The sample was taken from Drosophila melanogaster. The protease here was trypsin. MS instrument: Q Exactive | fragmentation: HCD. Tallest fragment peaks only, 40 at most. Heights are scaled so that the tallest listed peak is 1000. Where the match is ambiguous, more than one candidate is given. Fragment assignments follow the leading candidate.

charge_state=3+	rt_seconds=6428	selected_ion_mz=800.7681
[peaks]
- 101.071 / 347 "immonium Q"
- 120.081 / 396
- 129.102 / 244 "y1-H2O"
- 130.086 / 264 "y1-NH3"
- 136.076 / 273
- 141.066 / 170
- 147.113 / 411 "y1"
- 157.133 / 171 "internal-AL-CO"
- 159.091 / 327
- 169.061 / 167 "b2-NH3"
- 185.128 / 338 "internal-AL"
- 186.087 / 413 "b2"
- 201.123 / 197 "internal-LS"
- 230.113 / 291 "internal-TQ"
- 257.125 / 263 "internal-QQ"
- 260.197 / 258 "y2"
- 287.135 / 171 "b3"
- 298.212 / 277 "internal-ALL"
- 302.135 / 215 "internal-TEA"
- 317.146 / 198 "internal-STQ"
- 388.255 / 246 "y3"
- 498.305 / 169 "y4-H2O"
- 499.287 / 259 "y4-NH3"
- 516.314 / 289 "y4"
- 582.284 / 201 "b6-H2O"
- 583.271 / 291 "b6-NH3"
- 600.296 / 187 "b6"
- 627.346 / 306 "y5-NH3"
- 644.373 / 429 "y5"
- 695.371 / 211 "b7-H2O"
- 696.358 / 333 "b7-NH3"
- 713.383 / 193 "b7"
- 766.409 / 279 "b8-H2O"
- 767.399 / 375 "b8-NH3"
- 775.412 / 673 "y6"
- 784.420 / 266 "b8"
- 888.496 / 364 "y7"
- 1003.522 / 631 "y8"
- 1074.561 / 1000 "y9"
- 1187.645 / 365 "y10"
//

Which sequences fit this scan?
ANTEALLALSTQIADLMQQQLK
Match probability: 99%

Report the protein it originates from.
Regulatory protein zeste (BcDNA:SD21514, Q8MLN2), residues 222 to 243; the same sequence is also encoded elsewhere (other genes: 1).

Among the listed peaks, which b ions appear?
b2, b3, b6, b7 and b8.